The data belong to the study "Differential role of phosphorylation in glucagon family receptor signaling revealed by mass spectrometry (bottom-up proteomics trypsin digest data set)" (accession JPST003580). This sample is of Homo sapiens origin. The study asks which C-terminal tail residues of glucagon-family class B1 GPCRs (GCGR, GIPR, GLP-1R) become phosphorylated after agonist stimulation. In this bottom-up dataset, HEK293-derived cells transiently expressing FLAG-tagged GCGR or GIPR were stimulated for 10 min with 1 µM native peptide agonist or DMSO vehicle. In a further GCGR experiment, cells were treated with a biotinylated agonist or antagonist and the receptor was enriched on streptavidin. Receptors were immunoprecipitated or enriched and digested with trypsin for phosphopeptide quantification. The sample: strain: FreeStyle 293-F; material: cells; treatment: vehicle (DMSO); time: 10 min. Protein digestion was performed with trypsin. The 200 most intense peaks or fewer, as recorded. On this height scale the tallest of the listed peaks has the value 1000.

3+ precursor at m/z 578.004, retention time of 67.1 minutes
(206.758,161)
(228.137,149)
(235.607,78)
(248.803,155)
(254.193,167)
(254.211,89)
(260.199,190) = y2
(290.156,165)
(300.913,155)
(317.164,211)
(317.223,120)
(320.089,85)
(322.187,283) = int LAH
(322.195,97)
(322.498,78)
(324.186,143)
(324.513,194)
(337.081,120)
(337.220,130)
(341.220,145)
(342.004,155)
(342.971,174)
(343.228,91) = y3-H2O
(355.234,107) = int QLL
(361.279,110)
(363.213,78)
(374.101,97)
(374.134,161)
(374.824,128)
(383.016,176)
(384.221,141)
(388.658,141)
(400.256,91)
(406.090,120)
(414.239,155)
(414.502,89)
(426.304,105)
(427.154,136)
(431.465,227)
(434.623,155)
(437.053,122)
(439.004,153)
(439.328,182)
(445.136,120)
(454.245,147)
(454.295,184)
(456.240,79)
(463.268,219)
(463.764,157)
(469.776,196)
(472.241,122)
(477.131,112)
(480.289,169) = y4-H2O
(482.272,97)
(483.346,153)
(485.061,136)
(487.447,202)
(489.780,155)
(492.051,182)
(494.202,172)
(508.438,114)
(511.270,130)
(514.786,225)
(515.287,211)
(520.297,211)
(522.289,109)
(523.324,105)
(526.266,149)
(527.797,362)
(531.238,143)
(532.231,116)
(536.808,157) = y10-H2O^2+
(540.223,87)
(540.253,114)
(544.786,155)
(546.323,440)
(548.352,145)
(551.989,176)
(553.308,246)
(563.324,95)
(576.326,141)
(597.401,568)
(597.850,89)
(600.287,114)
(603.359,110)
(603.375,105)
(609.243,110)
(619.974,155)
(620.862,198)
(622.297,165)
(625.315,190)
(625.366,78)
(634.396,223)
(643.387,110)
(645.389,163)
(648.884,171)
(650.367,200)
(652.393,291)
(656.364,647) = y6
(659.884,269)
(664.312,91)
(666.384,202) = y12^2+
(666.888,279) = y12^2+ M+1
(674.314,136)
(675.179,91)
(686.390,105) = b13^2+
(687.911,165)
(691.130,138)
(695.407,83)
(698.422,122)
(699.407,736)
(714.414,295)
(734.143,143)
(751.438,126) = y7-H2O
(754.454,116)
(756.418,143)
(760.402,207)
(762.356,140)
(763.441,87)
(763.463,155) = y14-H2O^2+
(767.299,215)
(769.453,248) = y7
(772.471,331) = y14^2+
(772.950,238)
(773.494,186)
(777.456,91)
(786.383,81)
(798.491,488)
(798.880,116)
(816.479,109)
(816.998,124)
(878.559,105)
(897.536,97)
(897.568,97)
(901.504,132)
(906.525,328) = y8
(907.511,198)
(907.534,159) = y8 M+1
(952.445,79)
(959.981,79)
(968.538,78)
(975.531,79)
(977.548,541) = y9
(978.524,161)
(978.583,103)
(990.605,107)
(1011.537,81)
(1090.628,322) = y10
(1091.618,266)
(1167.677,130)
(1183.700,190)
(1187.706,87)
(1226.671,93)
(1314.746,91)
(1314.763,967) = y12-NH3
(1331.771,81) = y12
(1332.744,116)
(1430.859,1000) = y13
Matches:
  TSLVQLLAHLTGHTLK (confidence 0.99)
Modified residues: none
Chemical formula: C78H134N22O22
Calculated mass: 1731.0043 Da
Explained intensity: 23%
Bonds covered: 10 of 15
Protein: Midasin (MDN1, Q9NU22)
Protein positions: 2073-2088
Stretches of unproven order: T1-S2, Q5-L6, T11-H13, L15-K16